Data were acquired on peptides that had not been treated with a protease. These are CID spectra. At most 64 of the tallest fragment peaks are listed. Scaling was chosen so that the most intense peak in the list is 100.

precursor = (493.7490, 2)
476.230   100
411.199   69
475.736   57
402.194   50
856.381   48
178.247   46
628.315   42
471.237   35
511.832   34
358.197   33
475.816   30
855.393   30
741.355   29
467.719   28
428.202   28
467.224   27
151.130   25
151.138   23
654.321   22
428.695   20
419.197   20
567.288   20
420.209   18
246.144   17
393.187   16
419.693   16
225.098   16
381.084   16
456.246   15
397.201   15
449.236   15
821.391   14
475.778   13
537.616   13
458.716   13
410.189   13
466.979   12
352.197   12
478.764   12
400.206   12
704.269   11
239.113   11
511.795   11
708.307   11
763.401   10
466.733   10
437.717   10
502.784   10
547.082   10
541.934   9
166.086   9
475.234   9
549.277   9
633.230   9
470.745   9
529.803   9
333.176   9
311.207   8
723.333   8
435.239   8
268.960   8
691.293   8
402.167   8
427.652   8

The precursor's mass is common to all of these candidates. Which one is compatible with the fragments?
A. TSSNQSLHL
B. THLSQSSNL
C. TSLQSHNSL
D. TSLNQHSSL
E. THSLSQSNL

Result: B, THLSQSSNL. Matched b and y ions per candidate: 2 for A, 10 for B, 4 for C, 2 for D and 7 for E.

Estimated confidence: near certain, 99%
Fragment annotation: 402.19 is y4-H2O | 855.39 is b8 | 741.36 is b7 | 428.20 is b8 2+ | 654.32 is b6 | 419.20 is b8-H2O 2+ | 567.29 is b5 | 420.21 is y4 | 246.14 is y2 | 419.69 is b8-NH3 2+ | 352.20 is b3 | 239.11 is b2 | 549.28 is b5-H2O | 333.18 is y3 | 723.33 is b7-H2O